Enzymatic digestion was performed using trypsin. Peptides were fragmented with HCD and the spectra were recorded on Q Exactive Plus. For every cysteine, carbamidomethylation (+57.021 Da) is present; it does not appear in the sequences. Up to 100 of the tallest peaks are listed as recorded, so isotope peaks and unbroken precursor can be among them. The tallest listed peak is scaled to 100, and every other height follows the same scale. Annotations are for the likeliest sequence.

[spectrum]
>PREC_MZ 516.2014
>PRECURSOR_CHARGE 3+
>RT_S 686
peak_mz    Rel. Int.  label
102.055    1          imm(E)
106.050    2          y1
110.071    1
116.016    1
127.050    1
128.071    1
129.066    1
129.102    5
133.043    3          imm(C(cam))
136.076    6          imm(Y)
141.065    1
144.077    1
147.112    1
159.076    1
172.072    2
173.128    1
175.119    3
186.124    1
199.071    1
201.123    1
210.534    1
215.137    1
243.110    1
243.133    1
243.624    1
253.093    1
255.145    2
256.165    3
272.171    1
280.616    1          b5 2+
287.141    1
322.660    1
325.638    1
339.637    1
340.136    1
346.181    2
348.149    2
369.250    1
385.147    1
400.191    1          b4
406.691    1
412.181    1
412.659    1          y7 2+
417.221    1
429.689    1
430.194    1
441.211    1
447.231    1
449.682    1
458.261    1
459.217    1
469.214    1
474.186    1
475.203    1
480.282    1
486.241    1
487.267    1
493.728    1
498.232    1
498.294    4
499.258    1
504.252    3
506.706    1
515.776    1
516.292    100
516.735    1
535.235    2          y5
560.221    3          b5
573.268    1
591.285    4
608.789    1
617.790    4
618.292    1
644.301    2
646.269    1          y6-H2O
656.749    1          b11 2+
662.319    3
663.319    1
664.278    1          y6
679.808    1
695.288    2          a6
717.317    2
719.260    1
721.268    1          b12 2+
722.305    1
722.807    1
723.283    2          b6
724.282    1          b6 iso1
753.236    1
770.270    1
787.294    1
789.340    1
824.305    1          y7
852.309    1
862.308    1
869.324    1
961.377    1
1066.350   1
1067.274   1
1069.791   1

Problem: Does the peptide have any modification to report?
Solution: None.

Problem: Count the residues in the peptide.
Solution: The peptide has 13 residues.

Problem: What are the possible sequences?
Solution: {"GRGECYCEGKDES": "99%"}

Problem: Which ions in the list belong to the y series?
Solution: y1, y5, y6 and y7.

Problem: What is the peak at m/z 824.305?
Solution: m/z 824.305 is due to y7, that is, the last 7 residues (CEGKDES), charge 1+.

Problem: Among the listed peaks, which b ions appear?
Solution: b4, b5, b6, b11 and b12.